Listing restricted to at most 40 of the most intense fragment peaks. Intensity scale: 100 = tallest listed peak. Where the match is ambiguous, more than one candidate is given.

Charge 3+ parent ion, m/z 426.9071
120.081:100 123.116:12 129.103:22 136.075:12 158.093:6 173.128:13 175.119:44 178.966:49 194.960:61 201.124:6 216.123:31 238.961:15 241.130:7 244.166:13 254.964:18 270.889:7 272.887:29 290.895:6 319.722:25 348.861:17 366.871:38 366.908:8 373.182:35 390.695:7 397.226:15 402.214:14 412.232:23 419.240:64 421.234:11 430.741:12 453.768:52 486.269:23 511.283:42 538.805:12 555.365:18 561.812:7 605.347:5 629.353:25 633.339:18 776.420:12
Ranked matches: {"TRDLFARPFR": "99%"}
Intensity explained: 51%; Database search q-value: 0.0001; Precursor neutral mass: 1277.699 Da
Explained peaks:
- y1+, 175.12
- y3+, 419.24
- y6++, 397.23
- y7++, 453.77
- y8++, 511.28
- b3+, 373.18
- b4+, 486.27
- b5+, 633.34
- b7++, 430.74
- y1-NH3+, 158.09
- y3-NH3+, 402.21
- y5-NH3+, 629.35
- y6-NH3+, 776.42
- b2-NH3+, 241.13
- p-NH3+++, 421.23
- F immonium, 120.08

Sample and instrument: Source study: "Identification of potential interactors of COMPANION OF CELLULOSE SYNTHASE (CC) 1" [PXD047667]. Sample species: Arabidopsis thaliana. Immunoprecipitation-mass spectrometry to identify proteins interacting with COMPANION OF CELLULOSE SYNTHASE 1 (CC1), a cellulose synthase complex component that maintains cellulose synthesis under salt stress. GFP-CC1 expressed in the cc1cc2 double mutant was pulled down with anti-GFP beads, with the plasma membrane marker GFP-Lti6b as negative control. The sample: material: seedlings; time: 10 days growth; medium: liquid half-strength Murashige and Skoog with 1% sucrose; extract: microsomal fraction, anti-GFP immunoprecipitation. The proteins had been digested by trypsin. Mass spectrometer: Q Exactive HF. Fragmentation method: HCD.